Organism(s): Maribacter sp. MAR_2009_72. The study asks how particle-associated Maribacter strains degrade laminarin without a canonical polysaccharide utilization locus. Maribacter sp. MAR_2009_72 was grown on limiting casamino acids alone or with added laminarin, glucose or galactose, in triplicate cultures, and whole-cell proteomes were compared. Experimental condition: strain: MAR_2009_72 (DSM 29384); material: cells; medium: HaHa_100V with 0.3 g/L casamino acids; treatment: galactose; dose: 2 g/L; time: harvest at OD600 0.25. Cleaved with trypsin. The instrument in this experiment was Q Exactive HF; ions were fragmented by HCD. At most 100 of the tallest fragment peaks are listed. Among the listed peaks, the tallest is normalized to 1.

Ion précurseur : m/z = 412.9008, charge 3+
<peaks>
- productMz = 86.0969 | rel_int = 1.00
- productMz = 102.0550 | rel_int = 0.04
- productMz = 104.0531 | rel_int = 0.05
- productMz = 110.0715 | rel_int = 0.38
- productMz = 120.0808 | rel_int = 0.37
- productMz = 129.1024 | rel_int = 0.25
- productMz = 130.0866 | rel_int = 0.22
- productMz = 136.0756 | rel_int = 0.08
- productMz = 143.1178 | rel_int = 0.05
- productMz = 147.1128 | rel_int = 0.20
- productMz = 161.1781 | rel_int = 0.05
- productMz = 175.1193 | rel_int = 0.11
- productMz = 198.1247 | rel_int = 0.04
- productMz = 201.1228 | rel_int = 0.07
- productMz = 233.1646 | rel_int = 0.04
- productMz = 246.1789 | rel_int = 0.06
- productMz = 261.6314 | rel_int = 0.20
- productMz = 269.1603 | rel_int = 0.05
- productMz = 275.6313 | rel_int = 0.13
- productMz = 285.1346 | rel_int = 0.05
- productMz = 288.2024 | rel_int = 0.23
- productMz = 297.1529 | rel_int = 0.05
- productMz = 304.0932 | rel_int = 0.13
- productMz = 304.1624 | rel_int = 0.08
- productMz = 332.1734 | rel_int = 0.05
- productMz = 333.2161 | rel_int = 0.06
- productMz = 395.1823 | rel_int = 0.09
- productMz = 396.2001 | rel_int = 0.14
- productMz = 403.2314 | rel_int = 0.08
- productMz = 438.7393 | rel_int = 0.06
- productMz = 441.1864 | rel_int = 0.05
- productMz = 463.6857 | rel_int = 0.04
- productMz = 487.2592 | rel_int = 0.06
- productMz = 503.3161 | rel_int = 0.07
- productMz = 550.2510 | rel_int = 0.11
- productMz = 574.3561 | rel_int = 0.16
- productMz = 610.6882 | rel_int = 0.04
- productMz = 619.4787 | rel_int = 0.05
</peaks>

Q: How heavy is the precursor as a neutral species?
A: The value is 1235.681 Da, the product of (m/z − 1.00728) and 3.

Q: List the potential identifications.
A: HFQHLAGISVK (prob. 0.99)

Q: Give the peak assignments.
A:
mz,ion
147.1128,y1
246.1789,y2
333.2161,y3
503.3161,y5
574.3561,y6
285.1346,b2
550.2510,b4
275.6313,b4++
332.1734,b5++
396.2001,b7++
129.1024,y1-H2O
130.0866,y1-NH3
395.1823,b3-H2O
487.2592,b9-H2O++
201.1228,internal-IS
86.0969,immonium L/I
110.0715,immonium H
120.0808,immonium F

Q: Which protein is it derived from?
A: Outer membrane protein OmpA (SAMN05192545_3571, A0ABY0UYE1, Maribacter dokdonensis), residues 175 to 185; the same sequence is also encoded elsewhere (other genes: 3).

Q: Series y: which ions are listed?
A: y1, y2, y3, y5 and y6.

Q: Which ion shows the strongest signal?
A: Peak at m/z 86.0969, assigned immonium L/I: the immonium ion of leucine or isoleucine.